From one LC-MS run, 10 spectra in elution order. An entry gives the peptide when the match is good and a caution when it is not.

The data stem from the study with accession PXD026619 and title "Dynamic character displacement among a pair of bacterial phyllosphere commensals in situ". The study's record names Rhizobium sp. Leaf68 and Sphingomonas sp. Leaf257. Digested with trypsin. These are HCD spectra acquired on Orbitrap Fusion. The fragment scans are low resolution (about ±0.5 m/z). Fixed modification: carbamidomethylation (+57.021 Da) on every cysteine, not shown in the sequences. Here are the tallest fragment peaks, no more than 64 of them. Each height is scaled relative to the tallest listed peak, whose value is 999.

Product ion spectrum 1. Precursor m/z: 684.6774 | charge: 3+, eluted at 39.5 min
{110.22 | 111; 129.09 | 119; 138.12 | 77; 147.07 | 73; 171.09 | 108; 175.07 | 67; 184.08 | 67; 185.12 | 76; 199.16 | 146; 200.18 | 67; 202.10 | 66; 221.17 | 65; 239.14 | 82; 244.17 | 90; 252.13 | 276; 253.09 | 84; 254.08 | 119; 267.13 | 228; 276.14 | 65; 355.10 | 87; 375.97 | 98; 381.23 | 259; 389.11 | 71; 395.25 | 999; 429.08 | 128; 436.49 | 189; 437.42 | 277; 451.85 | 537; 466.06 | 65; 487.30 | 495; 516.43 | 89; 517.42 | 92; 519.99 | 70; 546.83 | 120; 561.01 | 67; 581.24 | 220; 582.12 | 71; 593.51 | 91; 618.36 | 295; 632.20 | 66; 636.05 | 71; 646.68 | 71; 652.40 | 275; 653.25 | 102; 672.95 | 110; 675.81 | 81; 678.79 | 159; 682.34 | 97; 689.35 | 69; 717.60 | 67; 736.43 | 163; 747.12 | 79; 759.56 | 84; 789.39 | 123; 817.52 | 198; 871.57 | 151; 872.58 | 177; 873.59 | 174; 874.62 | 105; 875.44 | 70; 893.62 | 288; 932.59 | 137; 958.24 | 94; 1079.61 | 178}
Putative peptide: not identified

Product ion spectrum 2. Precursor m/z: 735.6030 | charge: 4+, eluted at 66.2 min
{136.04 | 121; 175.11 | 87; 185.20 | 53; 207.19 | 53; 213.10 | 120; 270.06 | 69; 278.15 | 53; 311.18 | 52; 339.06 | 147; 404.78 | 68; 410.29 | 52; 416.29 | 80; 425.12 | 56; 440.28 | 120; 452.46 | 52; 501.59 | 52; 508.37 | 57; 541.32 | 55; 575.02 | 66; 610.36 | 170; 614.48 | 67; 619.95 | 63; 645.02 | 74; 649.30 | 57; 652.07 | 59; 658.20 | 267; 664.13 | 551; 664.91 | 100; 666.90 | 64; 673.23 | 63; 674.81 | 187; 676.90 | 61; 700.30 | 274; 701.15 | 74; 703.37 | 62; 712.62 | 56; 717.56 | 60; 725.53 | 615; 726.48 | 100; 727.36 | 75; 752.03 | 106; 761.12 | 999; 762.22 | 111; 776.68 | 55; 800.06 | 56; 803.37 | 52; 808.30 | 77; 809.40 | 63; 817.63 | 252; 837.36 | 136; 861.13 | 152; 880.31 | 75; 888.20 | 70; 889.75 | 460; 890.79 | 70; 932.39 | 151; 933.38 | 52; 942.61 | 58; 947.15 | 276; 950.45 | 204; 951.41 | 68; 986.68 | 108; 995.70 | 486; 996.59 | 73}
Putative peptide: [Carbamyl]-AYM[Oxidation]TSHSIPDGSIATEAFGEQRDKLR
Certainty: likely
Also possible: -
Peak identities: y(1) (175.11), y(3) (416.29), y(11)++ (674.81), y(12)++ (725.53), y(13)++ (761.12), y(14)++ (817.63), y(16)++ (889.75), y(17)++ (947.15), y(18)++ (995.70), y(18)+++ (664.13), b(2) (278.15), b(3) (425.12), b(3)++ (213.10), b(7) (837.36), b(8) (950.45), y(13)-H2O++ (752.03), y(18)-H2O++ (986.68), b(8)-H2O (932.39), b(11)++ or y(10)++ (610.36), y(15)++ or b(16)++ (861.13), immonium Y (136.04), b(8)-H2O 13C (933.38), b(8) 13C (951.41)

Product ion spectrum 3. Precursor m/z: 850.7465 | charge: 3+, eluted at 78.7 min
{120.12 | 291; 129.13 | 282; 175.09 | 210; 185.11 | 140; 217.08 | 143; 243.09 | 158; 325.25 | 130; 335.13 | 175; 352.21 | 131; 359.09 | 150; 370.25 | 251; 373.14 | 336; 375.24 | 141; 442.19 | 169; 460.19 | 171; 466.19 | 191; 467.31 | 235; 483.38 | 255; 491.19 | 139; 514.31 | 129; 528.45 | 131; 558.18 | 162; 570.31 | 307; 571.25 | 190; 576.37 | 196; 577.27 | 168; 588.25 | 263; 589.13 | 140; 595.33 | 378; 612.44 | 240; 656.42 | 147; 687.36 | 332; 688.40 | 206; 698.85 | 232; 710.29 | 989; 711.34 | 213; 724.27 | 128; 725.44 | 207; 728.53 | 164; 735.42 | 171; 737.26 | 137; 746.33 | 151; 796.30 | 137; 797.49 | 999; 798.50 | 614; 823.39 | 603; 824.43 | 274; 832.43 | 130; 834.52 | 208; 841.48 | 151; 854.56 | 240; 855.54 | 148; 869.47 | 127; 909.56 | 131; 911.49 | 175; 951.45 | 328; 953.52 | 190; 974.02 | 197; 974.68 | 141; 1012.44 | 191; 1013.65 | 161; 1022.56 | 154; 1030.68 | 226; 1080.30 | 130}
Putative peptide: AGKLIELEVADATTDAQIDEMCR selected as M+1
Certainty: near certain
Also possible: -
Matched intensity: 40%
Source protein: Phosphoribosylformylglycinamidine synthase subunit PurS (purS, A0A147IT07)
Peak identities: y(1) (175.09), y(2) (335.13), y(3) (466.19), y(4) (595.33), y(5) (710.29), y(6) (823.39), y(7) (951.45), y(8) (1022.56), b(2) (129.13), b(4) (370.25), b(5) (483.38), b(6) (612.44), b(7) (725.44), b(8) (854.56), b(9) (953.52), b(11)++ (570.31), b(13)++ (656.42), b(18)-H2O++ (911.49), y(5) 13C (711.34), y(6) 13C (824.43), b(8) 13C (855.54)

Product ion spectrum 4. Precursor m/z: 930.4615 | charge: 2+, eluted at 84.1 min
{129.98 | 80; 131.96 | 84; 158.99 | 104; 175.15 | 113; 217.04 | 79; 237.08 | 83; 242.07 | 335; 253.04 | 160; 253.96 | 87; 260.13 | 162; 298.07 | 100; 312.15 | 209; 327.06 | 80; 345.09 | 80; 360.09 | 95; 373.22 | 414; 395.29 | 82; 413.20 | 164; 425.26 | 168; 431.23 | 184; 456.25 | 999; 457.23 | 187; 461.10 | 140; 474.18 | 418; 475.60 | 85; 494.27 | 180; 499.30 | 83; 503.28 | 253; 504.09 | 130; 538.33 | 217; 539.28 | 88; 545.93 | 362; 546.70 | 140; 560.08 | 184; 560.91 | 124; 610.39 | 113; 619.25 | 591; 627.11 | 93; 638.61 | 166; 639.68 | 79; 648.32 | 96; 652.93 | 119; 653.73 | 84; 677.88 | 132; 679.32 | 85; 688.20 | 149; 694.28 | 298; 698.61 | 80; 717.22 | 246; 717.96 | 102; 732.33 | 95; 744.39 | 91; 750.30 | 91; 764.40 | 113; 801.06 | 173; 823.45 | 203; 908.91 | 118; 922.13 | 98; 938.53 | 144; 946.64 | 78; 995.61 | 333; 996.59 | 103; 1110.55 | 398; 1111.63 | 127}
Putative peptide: [Carbamyl]-SELTYIDGDEGVLLHR
Certainty: very likely
Also possible: -
Matched intensity: 55%
Peak identities: y(1) (175.15), y(2) (312.15), y(3) (425.26), y(4) (538.33), y(7) (823.45), y(8) (938.53), y(9) (995.61), y(10) (1110.55), y(13)++ (744.39), y(14)++ (801.06), b(2) (260.13), b(3) (373.22), b(4) (474.18), b(6) (750.30), b(2)-H2O (242.07), b(4)-H2O (456.25), b(5)-H2O (619.25), b(6)-H2O (732.33), a(3) (345.09), y(6) or y(12)++ (694.28), b(4)-H2O 13C (457.23), y(4) 13C (539.28), y(9) 13C (996.59), y(10) 13C (1111.63)

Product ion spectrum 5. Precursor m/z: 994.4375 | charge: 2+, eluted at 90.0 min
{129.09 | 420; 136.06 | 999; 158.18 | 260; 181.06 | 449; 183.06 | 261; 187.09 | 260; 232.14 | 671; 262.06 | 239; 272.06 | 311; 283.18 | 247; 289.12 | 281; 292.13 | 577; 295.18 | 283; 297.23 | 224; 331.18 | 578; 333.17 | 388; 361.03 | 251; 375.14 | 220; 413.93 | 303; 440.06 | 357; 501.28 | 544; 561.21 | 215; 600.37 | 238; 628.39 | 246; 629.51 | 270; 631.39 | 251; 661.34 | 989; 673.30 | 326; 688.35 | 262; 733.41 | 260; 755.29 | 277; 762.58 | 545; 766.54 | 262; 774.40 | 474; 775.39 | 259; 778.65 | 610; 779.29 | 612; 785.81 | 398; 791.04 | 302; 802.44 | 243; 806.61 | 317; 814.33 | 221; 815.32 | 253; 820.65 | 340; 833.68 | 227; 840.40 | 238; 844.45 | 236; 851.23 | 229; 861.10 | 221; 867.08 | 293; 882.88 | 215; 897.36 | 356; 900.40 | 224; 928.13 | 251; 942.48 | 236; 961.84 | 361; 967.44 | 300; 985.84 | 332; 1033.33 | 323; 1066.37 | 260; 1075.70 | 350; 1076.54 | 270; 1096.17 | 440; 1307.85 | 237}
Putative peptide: YQTCQCADWLCGLVGR selected as M+1
Certainty: very likely
Also possible: -
Matched intensity: 25%
Source protein: DUF3800 domain-containing protein (HKX05_20855, A0ABX1URN0)
Peak identities: y(2) (232.14), y(3) (331.18), y(5) (501.28), y(6) (661.34), y(7) (774.40), y(9) (1075.70), b(2) (292.13), y(1)-NH3 (158.18), y(8)-H2O (942.48), b(3)-H2O (375.14), y(7) 13C (775.39), y(9) 13C (1076.54)

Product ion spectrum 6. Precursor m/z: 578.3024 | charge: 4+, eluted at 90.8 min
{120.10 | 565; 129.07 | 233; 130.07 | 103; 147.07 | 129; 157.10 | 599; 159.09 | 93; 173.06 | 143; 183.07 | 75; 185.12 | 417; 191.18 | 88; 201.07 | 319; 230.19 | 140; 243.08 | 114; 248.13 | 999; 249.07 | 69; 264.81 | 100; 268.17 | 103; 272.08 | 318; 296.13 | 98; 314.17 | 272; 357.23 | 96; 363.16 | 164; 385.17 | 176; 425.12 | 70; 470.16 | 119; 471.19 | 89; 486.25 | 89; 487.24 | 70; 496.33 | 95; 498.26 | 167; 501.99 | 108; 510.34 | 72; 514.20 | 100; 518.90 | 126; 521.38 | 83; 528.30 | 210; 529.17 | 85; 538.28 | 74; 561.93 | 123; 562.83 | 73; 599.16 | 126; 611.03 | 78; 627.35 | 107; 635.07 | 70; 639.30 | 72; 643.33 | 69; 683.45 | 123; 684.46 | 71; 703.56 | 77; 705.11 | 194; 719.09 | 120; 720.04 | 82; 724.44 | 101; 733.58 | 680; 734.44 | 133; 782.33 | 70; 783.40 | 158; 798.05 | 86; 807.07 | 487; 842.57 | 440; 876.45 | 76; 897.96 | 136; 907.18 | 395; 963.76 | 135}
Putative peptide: LAEAIEAFGGLDKLKDEFN[Deamidated]TK
Certainty: near certain
Also possible: -
Matched intensity: 60%
Source protein: Superoxide dismutase (HKX05_01565, A0A7Y7UQB7)
Peak identities: y(1) (147.07), y(2) (248.13), y(3) (363.16), y(4) (510.34), y(5) (639.30), y(12)++ (705.11), y(13)++ (733.58), y(14)++ (807.07), y(14)+++ (538.28), y(15)++ (842.57), y(16)++ (907.18), y(17)++ (963.76), b(2) (185.12), b(3) (314.17), b(4) (385.17), b(5) (498.26), b(6) (627.35), y(1)-H2O (129.07), y(14)-H2O++ (798.05), y(16)-H2O++ (897.96), b(3)-H2O (296.13), a(2) (157.10), a(4) (357.23), immonium F (120.10)

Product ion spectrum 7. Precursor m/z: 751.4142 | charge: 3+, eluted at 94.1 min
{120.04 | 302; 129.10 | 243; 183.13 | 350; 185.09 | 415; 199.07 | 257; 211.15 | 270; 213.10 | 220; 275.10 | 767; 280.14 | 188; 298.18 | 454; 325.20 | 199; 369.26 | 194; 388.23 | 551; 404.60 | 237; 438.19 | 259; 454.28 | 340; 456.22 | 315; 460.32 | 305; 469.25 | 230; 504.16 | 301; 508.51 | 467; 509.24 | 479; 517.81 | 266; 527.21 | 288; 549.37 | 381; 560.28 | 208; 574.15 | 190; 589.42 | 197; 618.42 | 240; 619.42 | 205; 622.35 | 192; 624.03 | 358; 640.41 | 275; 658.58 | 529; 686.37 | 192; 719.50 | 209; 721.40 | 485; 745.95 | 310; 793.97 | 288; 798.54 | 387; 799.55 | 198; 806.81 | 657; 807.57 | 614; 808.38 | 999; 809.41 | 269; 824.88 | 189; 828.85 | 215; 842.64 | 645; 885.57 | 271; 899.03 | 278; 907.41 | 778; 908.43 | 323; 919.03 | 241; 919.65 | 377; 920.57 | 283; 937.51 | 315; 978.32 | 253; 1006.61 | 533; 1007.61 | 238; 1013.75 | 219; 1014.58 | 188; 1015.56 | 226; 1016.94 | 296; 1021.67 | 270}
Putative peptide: LPSGTIAPLSPLVVVSGDN[Deamidated]RMK
Certainty: likely
Also possible: LPSGTIAPLSPLVVVSGDNR[Deamidated]MK, long shot
Peak identities (top candidate): y(4) (549.37), y(6) (721.40), y(7) (808.38), y(8) (907.41), y(8)++ (454.28), y(9) (1006.61), y(12)++ (658.58), y(15)++ (806.81), y(16)++ (842.64), y(17)++ (899.03), y(19)++ (978.32), y(20)++ (1021.67), b(2) (211.15), b(3) (298.18), b(5) (456.22), b(7) (640.41), b(10) (937.51), b(11)++ (517.81), b(13)++ (624.03), y(1)-H2O (129.10), b(3)-H2O (280.14), b(5)-H2O (438.19), b(7)-H2O (622.35), b(8)-H2O (719.50), a(2) (183.13), y(7) 13C (809.41), y(8) 13C (908.43), y(9) 13C (1007.61)

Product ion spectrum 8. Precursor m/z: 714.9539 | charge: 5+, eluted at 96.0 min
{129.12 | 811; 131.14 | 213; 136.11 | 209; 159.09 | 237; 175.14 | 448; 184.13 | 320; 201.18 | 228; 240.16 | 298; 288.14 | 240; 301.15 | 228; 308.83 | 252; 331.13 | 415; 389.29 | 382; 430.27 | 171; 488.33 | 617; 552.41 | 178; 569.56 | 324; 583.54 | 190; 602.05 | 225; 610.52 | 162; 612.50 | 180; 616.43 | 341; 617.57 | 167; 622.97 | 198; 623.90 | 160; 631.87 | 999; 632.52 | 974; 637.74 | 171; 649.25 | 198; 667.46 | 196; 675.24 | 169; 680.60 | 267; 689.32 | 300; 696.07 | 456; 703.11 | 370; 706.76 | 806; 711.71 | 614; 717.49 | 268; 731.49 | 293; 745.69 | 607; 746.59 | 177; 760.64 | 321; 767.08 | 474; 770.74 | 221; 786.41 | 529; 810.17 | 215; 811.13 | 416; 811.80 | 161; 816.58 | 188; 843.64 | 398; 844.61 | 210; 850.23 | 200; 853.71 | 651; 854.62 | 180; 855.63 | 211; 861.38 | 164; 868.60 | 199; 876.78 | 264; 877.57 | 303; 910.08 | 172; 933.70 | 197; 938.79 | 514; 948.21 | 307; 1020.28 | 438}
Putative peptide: [Carbamyl]-SAEVYHYMTHAAQYGLSVEKPSFSLDKVVDR
Certainty: likely
Also possible: -
Peak identities: y(1) (175.14), y(3) (389.29), y(4) (488.33), y(5) (616.43), y(5)++ (308.83), y(6) (731.49), y(10)++ (583.54), y(12)++ (696.07), y(13)++ (760.64), y(15)++ (853.71), y(15)+++ (569.56), y(17)++ (938.79), y(18)++ (1020.28), y(18)+++ (680.60), b(1) (131.14), b(3) (331.13), b(4) (430.27), b(11)++ (667.46), b(12)++ (703.11), b(13)++ (767.08), b(15)++ (876.78), b(16)++ (933.70), b(2)-H2O (184.13), b(10)++ or y(11)++ (631.87), y(21)+++ or b(20)+++ (770.74), y(14)++ or y(22)-H2O+++ (810.17), y(16)++ or b(24)+++ (910.08), parent-H2O^5 (711.71), immonium Y (136.11), y(5) 13C (617.57)

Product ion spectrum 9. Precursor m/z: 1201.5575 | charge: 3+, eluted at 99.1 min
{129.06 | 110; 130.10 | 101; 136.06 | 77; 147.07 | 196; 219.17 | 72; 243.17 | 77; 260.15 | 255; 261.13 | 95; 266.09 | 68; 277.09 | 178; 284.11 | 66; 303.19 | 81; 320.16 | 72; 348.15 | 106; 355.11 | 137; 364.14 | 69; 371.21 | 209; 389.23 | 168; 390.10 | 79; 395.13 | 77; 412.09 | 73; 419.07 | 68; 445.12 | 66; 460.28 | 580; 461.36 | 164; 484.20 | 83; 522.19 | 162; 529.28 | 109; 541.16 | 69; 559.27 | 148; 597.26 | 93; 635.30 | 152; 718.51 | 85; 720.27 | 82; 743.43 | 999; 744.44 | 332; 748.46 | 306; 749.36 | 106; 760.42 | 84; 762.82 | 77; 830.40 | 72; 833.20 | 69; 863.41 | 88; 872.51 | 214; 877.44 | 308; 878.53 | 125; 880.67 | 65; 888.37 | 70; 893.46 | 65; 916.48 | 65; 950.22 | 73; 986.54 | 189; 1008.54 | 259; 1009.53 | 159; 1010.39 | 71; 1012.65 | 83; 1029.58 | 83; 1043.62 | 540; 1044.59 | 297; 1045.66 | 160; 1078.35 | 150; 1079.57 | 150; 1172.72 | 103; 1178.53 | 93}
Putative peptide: YRSDLIEMAVEQDDAAMEAYLEGN[Deamidated]EPTVAELK selected as M+1
Certainty: likely
Also possible: YRSDLIEMAVEQ[Deamidated]DDAAMEAYLEGNEPTVAELK selected as M+1, long shot; YRSDLIEMAVEQDDAAMEAYLEGNEPTVAELK selected as M+2, long shot
Source protein: Elongation factor G (fusA, A0A147J999)
Peak identities (top candidate): y(1) (147.07), y(2) (260.15), y(3) (389.23), y(4) (460.28), y(5) (559.27), b(2) (320.16), b(4) (522.19), b(5) (635.30), b(6) (748.46), b(7) (877.44), b(8) (1008.54), b(9) (1079.57), b(10) (1178.53), b(12)++ (718.51), y(1)-H2O (129.06), y(2)-NH3 (243.17), y(3)-H2O (371.21), b(2)-NH3 (303.19), y(4) 13C (461.36), b(6) 13C (749.36), b(7) 13C (878.53), b(8) 13C (1009.53)

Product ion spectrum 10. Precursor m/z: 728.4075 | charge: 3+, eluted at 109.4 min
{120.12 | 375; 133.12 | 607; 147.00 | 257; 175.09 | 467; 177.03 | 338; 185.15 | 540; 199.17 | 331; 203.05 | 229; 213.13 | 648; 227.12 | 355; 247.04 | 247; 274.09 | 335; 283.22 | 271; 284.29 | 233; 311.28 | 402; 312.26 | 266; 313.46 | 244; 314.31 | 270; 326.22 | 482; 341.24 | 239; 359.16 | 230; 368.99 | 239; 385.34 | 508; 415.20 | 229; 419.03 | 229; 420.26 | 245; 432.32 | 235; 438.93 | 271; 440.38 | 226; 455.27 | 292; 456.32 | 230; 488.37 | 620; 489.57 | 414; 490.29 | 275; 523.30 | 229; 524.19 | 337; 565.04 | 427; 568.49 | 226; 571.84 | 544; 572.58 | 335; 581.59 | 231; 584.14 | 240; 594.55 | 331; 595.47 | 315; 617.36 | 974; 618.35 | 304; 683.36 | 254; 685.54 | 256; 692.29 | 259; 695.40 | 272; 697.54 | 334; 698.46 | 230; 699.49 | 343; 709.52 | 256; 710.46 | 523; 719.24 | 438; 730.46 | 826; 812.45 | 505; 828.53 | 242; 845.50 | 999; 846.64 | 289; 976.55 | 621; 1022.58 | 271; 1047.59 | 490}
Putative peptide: VLIIEDEPIIAMDIETIVR selected as M+1
Certainty: near certain
Also possible: -
Matched intensity: 42%
Peak identities: y(1) (175.09), y(2) (274.09), y(4) (488.37), y(5) (617.36), y(6) (730.46), y(7) (845.50), y(8) (976.55), y(9) (1047.59), y(9)++ (524.19), b(2) (213.13), b(3) (326.22), b(6) (683.36), b(7) (812.45), b(8)++ (455.27), b(9) (1022.58), y(7)-NH3 (828.53), a(2) (185.15), b(10)++ or b(5) (568.49), y(5) 13C (618.35), y(7) 13C (846.64)